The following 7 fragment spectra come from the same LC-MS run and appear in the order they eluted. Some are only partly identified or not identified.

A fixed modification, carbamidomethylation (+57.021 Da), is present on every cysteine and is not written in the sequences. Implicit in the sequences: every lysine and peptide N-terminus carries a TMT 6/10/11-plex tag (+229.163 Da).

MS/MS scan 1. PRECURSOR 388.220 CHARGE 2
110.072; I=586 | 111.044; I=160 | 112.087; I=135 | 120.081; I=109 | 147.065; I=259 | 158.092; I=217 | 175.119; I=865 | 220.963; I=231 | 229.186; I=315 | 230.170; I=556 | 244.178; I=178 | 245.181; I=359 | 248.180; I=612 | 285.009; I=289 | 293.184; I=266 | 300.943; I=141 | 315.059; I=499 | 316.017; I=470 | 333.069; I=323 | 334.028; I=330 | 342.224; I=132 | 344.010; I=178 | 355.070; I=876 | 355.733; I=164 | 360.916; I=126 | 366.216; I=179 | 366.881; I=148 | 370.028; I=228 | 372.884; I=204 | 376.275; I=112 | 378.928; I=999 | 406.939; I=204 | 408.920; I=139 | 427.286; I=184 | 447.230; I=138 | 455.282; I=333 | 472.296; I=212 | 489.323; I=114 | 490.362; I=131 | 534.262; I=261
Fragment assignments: none
Suggested sequence: not identified

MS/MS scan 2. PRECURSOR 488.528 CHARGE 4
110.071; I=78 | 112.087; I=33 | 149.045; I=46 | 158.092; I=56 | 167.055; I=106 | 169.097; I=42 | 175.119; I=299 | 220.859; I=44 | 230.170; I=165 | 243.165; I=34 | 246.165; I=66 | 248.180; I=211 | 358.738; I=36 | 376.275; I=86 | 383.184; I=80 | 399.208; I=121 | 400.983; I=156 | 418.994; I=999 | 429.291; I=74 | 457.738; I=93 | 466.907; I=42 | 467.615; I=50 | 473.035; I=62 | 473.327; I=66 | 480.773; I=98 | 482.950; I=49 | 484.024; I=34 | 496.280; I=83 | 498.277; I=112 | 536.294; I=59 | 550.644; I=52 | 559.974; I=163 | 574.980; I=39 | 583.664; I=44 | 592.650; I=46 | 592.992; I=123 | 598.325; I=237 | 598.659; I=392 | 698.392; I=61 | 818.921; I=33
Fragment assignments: 175.119 (y1 +R); 496.280 (y6^2); 358.738 (b2^2 +KE); 480.773 (b4^2 +ED); 482.950 (b6^3 +KE); 536.294 (b7^3 +C); 559.974 (b8^3 +A); 592.992 (b9^3 +V); 158.092 (y1-17); 484.024 (prec-18^4); 112.087 (imm. R-17); 230.170 (intact tag)
Suggested sequence: KEEDKECAVR
Confidence: 80%

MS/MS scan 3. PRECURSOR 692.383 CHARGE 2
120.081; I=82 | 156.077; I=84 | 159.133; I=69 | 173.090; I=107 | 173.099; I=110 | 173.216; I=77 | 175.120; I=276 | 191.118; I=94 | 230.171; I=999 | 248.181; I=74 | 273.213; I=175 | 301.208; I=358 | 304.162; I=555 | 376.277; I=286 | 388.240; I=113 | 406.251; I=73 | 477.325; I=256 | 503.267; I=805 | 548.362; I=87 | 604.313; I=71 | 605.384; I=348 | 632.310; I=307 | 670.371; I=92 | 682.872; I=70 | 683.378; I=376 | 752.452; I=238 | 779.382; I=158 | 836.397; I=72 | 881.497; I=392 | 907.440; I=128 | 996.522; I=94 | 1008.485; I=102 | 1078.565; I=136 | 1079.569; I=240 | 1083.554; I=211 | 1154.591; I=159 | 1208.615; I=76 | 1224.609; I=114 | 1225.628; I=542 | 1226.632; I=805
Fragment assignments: 376.277 (y1 +K); 605.384 (y3 +TQ); 752.452 (y4 +F); 1083.554 (y7 +DES); 301.208 (b1 +A); 632.310 (b4 +DES); 779.382 (b5 +F); 1008.485 (b7 +TQ); 273.213 (a1); 388.240 (a2); 604.313 (a4); 683.378 (prec-18^2); 120.081 (imm. F); 230.171 (intact tag)
Suggested sequence: ADESFTQK
Confidence: 35%
Close rivals: ADESFQTK (10%)

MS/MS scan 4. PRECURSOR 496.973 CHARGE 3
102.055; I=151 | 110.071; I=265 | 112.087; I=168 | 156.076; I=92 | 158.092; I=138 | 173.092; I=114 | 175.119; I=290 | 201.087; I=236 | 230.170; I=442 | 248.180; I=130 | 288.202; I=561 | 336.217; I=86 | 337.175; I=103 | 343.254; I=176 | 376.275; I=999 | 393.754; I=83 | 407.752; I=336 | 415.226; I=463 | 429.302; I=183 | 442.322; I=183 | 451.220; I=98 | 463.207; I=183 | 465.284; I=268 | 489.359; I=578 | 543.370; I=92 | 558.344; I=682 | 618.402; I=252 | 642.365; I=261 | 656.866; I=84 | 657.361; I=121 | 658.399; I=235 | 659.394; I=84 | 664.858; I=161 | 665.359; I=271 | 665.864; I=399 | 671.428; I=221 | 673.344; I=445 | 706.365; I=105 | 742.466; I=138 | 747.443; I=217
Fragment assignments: 376.275 (y1 +K); 489.359 (y2 +L); 618.402 (y3 +E); 658.399 (y4-17); 102.055 (imm. E); 230.170 (intact tag)
Suggested sequence: TAIGEIGELK
Confidence: 25%

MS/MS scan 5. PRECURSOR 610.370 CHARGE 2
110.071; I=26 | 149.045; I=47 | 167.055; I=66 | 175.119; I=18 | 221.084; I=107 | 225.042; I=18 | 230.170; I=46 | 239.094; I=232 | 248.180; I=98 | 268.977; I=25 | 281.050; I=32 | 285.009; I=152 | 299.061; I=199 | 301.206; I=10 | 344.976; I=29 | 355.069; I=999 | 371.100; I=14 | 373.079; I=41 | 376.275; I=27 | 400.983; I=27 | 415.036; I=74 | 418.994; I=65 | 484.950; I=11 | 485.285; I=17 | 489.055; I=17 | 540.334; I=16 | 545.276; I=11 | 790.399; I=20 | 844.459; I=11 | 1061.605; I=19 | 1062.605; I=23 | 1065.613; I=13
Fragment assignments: none
Suggested sequence: none found

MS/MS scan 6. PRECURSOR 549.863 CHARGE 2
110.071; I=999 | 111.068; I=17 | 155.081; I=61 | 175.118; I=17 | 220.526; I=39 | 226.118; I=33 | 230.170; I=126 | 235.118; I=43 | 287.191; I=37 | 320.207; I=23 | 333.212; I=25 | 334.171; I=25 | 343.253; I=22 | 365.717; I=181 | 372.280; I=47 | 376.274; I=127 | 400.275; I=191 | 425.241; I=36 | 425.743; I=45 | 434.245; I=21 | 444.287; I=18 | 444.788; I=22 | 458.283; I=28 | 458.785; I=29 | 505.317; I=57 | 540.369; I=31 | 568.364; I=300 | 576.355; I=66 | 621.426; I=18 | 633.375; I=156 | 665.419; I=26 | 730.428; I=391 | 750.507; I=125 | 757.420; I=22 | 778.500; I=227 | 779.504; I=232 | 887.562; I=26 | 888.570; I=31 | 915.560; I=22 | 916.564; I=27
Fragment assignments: none
Suggested sequence: none found
Several fragments fit a peptide of similar m/z: GLPAPLHPGAEK (3+, m/z 549.00): 376.274 (y1); 400.275 (b2); 505.317 (y2); 568.364 (b4); 576.355 (y3); 633.375 (y4); 665.419 (b5); 730.428 (y5); 778.500 (b6); 915.560 (b7)

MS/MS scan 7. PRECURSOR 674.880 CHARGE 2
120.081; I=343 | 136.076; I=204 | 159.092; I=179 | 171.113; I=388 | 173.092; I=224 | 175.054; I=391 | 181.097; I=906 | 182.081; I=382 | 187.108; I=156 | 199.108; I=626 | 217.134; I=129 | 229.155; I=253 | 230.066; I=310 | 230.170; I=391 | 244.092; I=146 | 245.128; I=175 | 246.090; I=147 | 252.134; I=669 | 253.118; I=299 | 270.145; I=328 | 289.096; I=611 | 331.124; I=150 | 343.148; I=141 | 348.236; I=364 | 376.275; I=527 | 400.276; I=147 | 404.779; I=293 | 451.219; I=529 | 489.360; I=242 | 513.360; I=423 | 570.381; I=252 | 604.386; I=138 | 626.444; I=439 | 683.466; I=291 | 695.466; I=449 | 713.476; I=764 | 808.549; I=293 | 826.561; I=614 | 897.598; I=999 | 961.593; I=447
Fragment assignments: none
Suggested sequence: none found

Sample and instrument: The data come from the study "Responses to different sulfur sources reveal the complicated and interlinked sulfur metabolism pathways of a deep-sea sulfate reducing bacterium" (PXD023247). Taxon: Oceanidesulfovibrio marinus. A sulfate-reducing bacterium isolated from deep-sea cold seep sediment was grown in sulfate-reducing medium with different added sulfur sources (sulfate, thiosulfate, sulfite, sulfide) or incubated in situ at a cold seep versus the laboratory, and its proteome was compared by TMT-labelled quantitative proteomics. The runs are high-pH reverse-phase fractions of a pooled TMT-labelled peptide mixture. Conditions of this sample: run type: fraction series; strain: CS1; material: cells. The digestion used trypsin. The spectra come from Q Exactive Plus, and fragmentation was by HCD.